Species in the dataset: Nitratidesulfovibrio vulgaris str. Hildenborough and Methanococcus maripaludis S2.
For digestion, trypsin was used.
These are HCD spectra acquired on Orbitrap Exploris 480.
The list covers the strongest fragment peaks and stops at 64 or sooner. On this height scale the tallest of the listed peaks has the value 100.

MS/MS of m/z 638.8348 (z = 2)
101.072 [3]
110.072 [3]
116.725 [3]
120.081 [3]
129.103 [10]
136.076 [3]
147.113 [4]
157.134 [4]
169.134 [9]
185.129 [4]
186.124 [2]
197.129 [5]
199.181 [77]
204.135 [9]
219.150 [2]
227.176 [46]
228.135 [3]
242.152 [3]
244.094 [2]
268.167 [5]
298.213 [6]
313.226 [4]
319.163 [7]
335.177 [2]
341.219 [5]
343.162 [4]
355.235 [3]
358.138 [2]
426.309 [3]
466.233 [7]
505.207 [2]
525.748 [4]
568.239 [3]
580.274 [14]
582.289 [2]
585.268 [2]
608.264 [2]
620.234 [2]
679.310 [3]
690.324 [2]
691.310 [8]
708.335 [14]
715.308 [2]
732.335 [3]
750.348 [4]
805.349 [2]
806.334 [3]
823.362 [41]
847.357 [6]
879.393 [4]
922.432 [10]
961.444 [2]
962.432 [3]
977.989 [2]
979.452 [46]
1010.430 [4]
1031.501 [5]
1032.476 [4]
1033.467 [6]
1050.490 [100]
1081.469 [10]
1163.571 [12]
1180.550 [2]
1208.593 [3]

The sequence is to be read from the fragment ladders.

A neutral mass of 1275.655 Da follows from the precursor at m/z 638.8348 with charge 2+.

y ladder, read from the C-terminal end, beginning with water plus a proton (19.018):
y1 147.113: +128.095 = K
y2 204.135: +57.022 = G
y3 319.163: +115.028 = D
y4 466.233: +147.070 = F
y5 580.274: +114.041 = N
y6 708.335: +128.061 = Q
y7 823.362: +115.027 = D
y8 922.432: +99.070 = V
y9 979.452: +57.020 = G
y10 1050.490: +71.038 = A
y11 1163.571: +113.081 = L/I
Remainder from the last y ion to MH+: 113.09 = L/I

b ions read from the N-terminal end; the starting point is a proton (1.007):
b2 227.176: +226.169 = perhaps L/I + L/I
b3 298.213: +71.037 = A
b4 355.235: +57.022 = G

So the match is ILAGVDQNFDGK, and its mass works out to 1275.646 Da. The ladders do not distinguish L from I.

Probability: 0.99
Assignments: 147.11: y1, 204.14: y2, 319.16: y3, 466.23: y4, 580.27: y5, 708.34: y6, 823.36: y7, 922.43: y8, 979.45: y9, 1050.49: y10, 525.75: y10++, 1163.57: y11, 582.29: y11++, 227.18: b2, 298.21: b3, 355.24: b4, 129.10: y1-H2O, 186.12: y2-H2O, 690.32: y6-H2O, 691.31: y6-NH3, 805.35: y7-H2O, 806.33: y7-NH3, 961.44: y9-H2O, 962.43: y9-NH3, 1032.48: y10-H2O, 1033.47: y10-NH3, 199.18: a2, 157.13: int. LA-CO, 185.13: int. LA, 228.14: int. AGV, 242.15: int. LAG, 244.09: int. DQ, 341.22: int. LAGV, 343.16: int. VDQ, 358.14: int. DQN, 505.21: int. DQNF, 101.07: immonium Q, 120.08: immonium F